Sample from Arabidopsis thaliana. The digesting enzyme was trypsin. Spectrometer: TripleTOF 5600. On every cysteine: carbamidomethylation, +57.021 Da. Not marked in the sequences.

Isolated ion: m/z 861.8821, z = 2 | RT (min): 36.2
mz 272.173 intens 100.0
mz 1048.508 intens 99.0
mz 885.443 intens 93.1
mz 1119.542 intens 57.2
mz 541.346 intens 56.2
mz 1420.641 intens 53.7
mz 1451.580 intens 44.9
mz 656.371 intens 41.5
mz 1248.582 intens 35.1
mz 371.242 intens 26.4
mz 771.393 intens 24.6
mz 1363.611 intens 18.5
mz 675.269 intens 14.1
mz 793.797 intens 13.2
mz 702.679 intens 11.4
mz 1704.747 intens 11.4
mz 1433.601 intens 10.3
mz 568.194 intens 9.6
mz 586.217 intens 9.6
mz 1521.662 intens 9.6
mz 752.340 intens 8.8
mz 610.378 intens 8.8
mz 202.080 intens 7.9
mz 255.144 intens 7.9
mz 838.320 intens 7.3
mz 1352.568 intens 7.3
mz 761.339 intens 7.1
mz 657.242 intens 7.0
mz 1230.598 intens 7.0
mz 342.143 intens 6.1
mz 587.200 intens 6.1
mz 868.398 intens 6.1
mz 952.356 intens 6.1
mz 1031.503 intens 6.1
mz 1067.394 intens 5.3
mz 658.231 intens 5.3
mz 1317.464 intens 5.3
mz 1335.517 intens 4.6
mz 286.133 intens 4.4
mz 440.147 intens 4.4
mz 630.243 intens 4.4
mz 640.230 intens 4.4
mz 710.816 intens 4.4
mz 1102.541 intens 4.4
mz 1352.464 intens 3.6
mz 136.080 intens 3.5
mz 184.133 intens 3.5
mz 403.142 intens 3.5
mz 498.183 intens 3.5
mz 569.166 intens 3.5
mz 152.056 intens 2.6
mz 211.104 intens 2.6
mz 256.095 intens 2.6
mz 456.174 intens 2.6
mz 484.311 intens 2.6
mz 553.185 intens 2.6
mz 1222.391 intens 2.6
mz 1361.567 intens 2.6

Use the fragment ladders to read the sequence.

Precursor record: m/z 861.8821 | charge 2+ | neutral mass 1721.750 Da.

y series from the C-terminal end, starting value H2O + H+ (19.018):
y2 272.173: +253.155 = tentatively P + R, order unknown
y3 371.242: +99.069 = V
y5 541.346: +170.104 = tentatively A + V, or G + L/I, order unknown
y6 656.371: +115.025 = a mass that would fit D
y7 771.393: +115.022 = D
y8 885.443: +114.050 = N
y9 1048.508: +163.065 = Y
y10 1119.542: +71.034 = A
y11 1248.582: +129.040 = E
y12 1363.611: +115.029 = D
y13 1420.641: +57.030 = G
Last y ion to MH+: 302.12 = residues left unassigned

b ladder from the N-terminus, baseline proton = 1.007:
b2 202.080: +201.073 = tentatively N + S, order unknown
b ion 675.269: +473.189 = residues left unassigned
b ion 838.320: +163.051 = Y
b ion 952.356: +114.036 = N
b ion 1067.394: +115.038 = D
b ion 1451.580: +384.186 = residues left unassigned
Spacing between the final b ion and MH+ minus water: 253.17 = tentatively P + R, order unknown

Given the precursor mass, the b ion at 202.080 and the y ion at 1420.641 break bonds that are 101.04 apart: T

So far the sequence reads <201.073>TGDEAYND<115.025><170.104>V<253.155>, with masses in place of the unread parts.

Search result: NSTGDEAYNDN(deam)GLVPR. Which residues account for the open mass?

201.073 Da is NS, whose residues add up to 201.075.
115.025 Da is N(deam), whose residues add up to 115.027.
170.104 Da is GL, whose residues add up to 170.106.
253.155 Da is PR, whose residues add up to 253.154.
Calculated mass 1721.749 Da; observed 1721.750 Da.

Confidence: 99%
Fragment matches: y2+ +PR at 272.173; y3+ +V at 371.242; y5+ +GL at 541.346; y6+ +N(deam) at 656.371; y7+ +D at 771.393; y8+ +N at 885.443; y9+ +Y at 1048.508; y10+ +A at 1119.542; y11+ +E at 1248.582; y12+ +D at 1363.611; y13+ +G at 1420.641; y13++ at 710.816; y14+ +T at 1521.662; y14++ at 761.339; b2+ +NS at 202.080; b7+ at 675.269; b8+ +Y at 838.320; b9+ +N at 952.356; b10+ +D at 1067.394; b14+ at 1451.580; y2-NH3+ at 255.144; y11-H2O+ at 1230.598; y14-H2O++ at 752.340; b4-H2O+ at 342.143; b6-H2O+ at 586.217; b6-NH3+ at 587.200; b7-H2O+ at 657.242; b7-NH3+ at 658.231; b12-NH3+ at 1222.391; b13-NH3+ at 1335.517; b14-H2O+ at 1433.601